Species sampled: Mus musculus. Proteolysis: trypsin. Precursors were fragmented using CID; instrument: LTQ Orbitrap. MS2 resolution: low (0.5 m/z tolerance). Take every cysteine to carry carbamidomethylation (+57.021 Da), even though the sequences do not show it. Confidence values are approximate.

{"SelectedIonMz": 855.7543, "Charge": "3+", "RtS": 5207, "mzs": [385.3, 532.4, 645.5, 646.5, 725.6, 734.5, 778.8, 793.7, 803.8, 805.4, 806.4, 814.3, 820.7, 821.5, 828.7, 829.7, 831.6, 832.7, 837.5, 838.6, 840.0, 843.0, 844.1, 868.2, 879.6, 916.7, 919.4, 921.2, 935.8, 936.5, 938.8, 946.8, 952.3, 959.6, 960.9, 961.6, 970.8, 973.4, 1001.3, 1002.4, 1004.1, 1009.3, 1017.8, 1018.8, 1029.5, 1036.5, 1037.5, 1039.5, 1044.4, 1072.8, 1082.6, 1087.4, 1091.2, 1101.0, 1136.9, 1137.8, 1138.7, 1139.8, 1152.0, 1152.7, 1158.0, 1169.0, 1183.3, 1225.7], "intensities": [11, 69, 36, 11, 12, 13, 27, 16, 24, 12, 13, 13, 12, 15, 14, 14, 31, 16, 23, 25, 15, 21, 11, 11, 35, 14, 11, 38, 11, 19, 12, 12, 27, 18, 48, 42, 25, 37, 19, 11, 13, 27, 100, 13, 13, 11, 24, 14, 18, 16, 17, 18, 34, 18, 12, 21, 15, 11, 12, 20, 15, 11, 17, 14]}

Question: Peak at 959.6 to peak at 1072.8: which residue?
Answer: Gap of 113.2 observed, consistent with residue mass 113.1 for leucine or isoleucine (L/I).

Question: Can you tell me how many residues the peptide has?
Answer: It has 20 residues.

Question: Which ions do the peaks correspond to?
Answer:
385.3  y3 +PLR
532.4  y4 +F
645.5  y5 +L
831.6  y6 +W
959.6  y7 +Q
1072.8  y8 +I
916.7  y14²⁺
973.4  y15²⁺ +L
1029.5  y16²⁺ +L
1087.4  y17²⁺ +D
1169.0  y18²⁺ +Y
1225.7  y19²⁺ +N
734.5  b6
803.8  b13²⁺
868.2  b14²⁺ +Q
960.9  b15²⁺ +W
1017.8  b16²⁺ +L
1091.2  b17²⁺ +F
646.5  y5 M+1
832.7  y6 M+1

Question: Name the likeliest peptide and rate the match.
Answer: DNYDLLEENHSYIQWLFPLR
Posterior probability: 99%

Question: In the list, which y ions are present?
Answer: y3, y4, y5, y6, y7, y8, y14, y15, y16, y17, y18 and y19.

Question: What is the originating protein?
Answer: Opioid growth factor receptor (Ogfr, Q99PG2), residues 109 to 128.

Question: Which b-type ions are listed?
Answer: b6, b13, b14, b15, b16 and b17.